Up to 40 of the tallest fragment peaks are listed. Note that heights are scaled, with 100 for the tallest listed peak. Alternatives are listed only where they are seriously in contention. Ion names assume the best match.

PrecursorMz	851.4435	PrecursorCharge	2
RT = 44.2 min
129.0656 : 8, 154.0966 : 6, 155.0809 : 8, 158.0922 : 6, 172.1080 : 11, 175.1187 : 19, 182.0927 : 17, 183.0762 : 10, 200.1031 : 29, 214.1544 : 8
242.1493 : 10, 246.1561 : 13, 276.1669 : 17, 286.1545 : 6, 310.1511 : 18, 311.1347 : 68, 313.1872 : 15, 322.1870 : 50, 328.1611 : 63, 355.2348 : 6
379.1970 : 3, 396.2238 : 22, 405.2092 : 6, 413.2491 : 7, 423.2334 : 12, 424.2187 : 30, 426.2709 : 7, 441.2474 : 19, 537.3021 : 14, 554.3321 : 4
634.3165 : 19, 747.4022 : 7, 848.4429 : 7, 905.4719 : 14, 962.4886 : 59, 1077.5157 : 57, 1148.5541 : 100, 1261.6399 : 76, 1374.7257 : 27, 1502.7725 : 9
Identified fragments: 175.1187: y1 +R, 276.1669: y2 +T, 405.2092: y3 +E, 634.3165: y5 +TQ, 747.4022: y6 +I, 848.4429: y7 +T, 905.4719: y8 +G, 962.4886: y9 +G, 1077.5157: y10 +D, 1148.5541: y11 +A, 1261.6399: y12 +L, 1374.7257: y13 +I, 1502.7725: y14 +Q, 200.1031: b2 +QA, 328.1611: b3 +Q, 441.2474: b4 +I, 554.3321: b5 +L, 158.0922: y1-NH3, 182.0927: b2-H2O, 183.0762: b2-NH3, 310.1511: b3-H2O, 311.1347: b3-NH3, 423.2334: b4-H2O, 424.2187: b4-NH3, 537.3021: b5-NH3, 172.1080: a2, 413.2491: a4, 214.1544: int QI-CO, 242.1493: int QI, 313.1872: int AQI, 355.2348: int QIL, 426.2709: int AQIL
Potential peptides:
#1 QAQILADGGTITQETR (0.99)
PTMs: none
Molecular formula: C70H120N22O27
Monoisotopic mass: 1700.8693 Da
Precursor error: +1.8 ppm
Source protein: Aspartyl/glutamyl-tRNA(Asn/Gln) amidotransferase subunit B (gatB, A0AAJ5VEL0)
Precursor neutral mass: 1700.872 Da

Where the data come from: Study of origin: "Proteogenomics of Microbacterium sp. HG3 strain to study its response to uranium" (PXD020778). Organism(s): Microbacterium sp. Recorded for this sample: strain: HG3. The sample was digested using trypsin. Instrument of acquisition: Q Exactive HF.